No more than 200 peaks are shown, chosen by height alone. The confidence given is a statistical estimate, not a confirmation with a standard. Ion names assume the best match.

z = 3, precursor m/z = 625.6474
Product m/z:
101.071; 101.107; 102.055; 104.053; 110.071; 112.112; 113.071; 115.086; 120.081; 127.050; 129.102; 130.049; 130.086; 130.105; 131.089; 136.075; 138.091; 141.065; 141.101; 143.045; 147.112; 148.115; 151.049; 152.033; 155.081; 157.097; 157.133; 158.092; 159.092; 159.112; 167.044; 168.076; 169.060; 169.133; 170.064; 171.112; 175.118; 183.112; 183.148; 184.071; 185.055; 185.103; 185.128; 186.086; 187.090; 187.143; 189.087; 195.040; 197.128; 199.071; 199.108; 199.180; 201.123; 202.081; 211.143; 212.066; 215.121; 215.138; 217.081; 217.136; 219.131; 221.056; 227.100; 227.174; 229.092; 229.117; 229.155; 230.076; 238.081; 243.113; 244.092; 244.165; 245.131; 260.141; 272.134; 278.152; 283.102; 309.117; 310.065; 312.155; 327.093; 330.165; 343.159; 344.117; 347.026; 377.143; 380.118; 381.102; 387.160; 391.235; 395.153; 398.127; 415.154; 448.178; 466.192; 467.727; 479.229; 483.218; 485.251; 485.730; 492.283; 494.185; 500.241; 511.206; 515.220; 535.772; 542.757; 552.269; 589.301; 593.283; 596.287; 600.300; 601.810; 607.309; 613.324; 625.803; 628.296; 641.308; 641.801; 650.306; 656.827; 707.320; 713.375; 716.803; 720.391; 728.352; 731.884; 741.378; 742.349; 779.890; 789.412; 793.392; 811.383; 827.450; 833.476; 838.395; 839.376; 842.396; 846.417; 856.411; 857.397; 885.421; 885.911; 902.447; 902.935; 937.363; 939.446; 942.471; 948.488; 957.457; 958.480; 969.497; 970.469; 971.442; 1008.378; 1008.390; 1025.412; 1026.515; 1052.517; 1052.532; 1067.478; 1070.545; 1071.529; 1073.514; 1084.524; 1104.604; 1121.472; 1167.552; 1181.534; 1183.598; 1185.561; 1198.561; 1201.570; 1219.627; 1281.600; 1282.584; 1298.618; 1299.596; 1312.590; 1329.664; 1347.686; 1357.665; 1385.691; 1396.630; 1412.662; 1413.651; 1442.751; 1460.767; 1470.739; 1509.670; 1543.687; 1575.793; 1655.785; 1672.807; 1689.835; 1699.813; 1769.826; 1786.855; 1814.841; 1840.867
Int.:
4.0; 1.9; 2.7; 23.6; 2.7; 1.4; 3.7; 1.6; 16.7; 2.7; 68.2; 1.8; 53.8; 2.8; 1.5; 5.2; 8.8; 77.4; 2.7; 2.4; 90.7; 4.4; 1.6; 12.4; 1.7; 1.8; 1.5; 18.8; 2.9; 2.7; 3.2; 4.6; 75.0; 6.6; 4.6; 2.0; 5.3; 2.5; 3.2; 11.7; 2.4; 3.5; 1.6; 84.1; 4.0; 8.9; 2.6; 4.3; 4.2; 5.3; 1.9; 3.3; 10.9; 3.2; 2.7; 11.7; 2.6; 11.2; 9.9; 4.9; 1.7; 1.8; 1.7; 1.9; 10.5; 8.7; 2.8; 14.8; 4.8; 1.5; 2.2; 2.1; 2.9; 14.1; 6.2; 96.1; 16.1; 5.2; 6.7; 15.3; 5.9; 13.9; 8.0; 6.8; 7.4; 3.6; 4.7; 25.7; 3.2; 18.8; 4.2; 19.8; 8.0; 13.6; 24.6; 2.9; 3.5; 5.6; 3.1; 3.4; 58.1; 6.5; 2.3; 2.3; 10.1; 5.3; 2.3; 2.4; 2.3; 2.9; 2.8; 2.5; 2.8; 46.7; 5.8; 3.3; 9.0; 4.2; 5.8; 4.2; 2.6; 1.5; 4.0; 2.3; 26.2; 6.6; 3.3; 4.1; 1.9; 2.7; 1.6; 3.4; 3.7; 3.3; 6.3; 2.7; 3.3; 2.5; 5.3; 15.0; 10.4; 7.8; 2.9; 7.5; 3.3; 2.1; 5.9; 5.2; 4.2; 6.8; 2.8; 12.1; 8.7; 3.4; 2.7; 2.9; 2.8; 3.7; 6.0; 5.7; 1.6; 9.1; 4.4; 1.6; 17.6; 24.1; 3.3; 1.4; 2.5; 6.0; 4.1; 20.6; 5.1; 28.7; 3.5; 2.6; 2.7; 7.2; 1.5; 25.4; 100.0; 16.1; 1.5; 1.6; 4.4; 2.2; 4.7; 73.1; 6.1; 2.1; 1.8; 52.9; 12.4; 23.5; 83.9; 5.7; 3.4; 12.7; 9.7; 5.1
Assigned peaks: imm. Q at 101.071, imm. K at 101.107, imm. M at 104.053, y1-18 at 129.102, y1-17 at 130.086, y1-18+i at 130.105, y1-17+i at 131.089, y1 at 147.112, y1+i at 148.115, a2 at 158.092, b2-18 at 168.076, b2-17 at 169.060, b2-17+i at 170.064, b2 at 186.086, b2+i at 187.090, int TL-28 at 187.143, int DT-28 at 189.087, int TL-18 at 197.128, int DT-18 at 199.071, int LI-28 at 199.180, int DI-28 at 201.123, int ND-28 at 202.081, int TL at 215.138, int DT at 217.081, int LM-28 at 217.136, int LI at 227.174, int NN at 229.092, int DI at 229.117, int ND at 230.076, int QD at 244.092, int LM at 245.131, y2-18 at 260.141, a3 at 272.134, y2 at 278.152, b3-17 at 283.102, int IDT-18 at 312.155, int IDT at 330.165, int NDI at 343.159, int NND at 344.117, a4 at 387.160, y3 at 391.235, b4-17 at 398.127, b4 at 415.154, y4 at 492.283, int DRDL at 500.241, int QDRD at 515.220, y5-18 at 589.301, y10-17(2+) at 601.810, y5 at 607.309, y6 at 720.391, y13-17(2+) at 779.890, y7 at 833.476, y15(2+) at 902.447, y9 at 1104.604, y10 at 1219.627, y11-18 at 1329.664, y11 at 1347.686, y12-18 at 1442.751, y12 at 1460.767, y13 at 1575.793, y14-17 at 1672.807, y14 at 1689.835, y15-17 at 1786.855
Possible peptides:
- ANNDIQDRDLIDTLMK (0.99)
Modifications: none
Formula: C77H131N23O29S
Calculated monoisotopic mass: 1873.9204 Da
Share of listed intensity explained: 65%
Bond coverage: 14 of 15
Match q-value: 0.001
Source protein: sterol 14alpha-demethylase (DASC09_039940, A0AAV5QPJ8)
Residues whose order the peaks leave open: R8-D9

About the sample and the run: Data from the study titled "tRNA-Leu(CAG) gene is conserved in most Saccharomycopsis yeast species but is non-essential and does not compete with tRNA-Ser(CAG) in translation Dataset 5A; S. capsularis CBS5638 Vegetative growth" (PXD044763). The sample material stems from Saccharomycopsis capsularis. Recorded for this sample: strain: CBS5638; material: cells; time: 3 days (vegetative growth); medium: YPD agar. The protease used was trypsin. Instrument of acquisition: Q Exactive. Fragment peaks have been charge-reduced to 1+ wherever their charge could be determined.